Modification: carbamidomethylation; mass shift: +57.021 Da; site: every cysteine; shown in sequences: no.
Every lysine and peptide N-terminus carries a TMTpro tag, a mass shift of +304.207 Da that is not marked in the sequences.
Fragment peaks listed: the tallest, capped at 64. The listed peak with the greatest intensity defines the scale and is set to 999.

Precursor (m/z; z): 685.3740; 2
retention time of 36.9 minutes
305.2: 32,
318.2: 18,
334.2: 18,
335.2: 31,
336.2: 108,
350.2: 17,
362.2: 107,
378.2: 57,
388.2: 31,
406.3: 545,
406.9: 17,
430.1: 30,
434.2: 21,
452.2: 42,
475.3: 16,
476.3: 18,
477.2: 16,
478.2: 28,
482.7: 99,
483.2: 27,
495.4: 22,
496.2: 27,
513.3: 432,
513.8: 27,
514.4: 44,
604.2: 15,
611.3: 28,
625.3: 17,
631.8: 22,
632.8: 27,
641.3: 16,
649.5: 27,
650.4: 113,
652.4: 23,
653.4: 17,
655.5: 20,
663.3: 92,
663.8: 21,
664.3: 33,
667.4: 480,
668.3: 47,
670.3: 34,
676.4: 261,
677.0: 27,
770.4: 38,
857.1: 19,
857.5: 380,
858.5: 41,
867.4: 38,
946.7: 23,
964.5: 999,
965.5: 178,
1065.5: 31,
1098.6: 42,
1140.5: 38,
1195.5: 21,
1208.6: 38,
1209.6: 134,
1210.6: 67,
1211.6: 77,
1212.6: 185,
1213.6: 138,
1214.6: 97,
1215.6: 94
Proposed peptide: TPPGAEPGSPR
Certainty: 0.99
Mods: only the fixed ones; Molecular formula: C53[13C]7H97N15[15N]2O19; Monoisotopic mass: 1368.7322 Da; Precursor mass error: +0.9 ppm; Matched intensity: 54%; Backbone bonds with an ion: 5 of 10; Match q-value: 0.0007; Species: Streptomyces formicae; Residues the ladder does not order: G4-E6, P7-S9, P10-R11
What each peak is:
513.3 → y_5
770.4 → y_8
867.4 → y_9
964.5 → y_10
482.7 → y_10++
406.3 → b_1
857.5 → b_6
1098.6 → b_9
495.4 → y_5-H2O
496.2 → y_5-NH3
378.2 → a_1
475.3 → a_2
676.4 → precursor-H2O++
858.5 → b_6 iso1
965.5 → y_10 iso1

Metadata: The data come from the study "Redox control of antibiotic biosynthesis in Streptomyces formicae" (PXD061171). Material from Streptomyces formicae was analysed. Conditions of this sample: material: whole-cell biomass; medium: SFM agar; time: 5 days growth. Enzymatic digestion was performed using trypsin. Instrument: Orbitrap Eclipse (fragmentation by CID). MS2 resolution: low (0.5 m/z tolerance).